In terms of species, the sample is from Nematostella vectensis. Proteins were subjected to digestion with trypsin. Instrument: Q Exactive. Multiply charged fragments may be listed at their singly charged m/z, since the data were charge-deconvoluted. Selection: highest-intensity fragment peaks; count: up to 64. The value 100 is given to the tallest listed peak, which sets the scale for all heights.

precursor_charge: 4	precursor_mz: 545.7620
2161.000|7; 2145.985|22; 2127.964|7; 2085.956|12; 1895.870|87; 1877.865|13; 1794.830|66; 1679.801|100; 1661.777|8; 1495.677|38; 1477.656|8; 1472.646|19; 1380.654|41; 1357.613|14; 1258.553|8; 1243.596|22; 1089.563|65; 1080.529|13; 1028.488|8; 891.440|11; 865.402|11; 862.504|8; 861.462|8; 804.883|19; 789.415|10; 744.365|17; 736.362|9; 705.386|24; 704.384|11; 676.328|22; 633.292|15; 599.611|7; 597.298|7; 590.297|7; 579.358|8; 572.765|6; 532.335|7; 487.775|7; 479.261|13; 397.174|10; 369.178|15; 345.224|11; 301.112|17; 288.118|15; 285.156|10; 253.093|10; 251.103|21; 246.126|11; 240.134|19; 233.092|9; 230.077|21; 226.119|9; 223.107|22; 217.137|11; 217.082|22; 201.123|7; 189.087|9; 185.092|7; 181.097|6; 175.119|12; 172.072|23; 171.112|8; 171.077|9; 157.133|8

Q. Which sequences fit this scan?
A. NGLTDAIDHYSKEEQGFQK
Confidence: secure

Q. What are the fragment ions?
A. 171.112: internal-GL, 172.072: b2, 189.087: internal-TD-CO, 217.082: internal-TD, 223.107: internal-YS-CO, 233.092: internal-YS-H2O, 240.134: y4²⁺, 251.103: internal-YS, 253.093: internal-DH, 285.156: b3, 288.118: internal-TDA, 369.178: b4-NH3, 479.261: y4, 590.297: y5-NH3, 736.362: y6, 804.883: y13²⁺, 865.402: y7, 1080.529: y9, 1243.596: y10, 1380.654: y11, 1495.677: y12, 1661.777: y14-H2O, 1679.801: y14, 1794.830: y15, 1877.865: y16-H2O, 1895.870: y16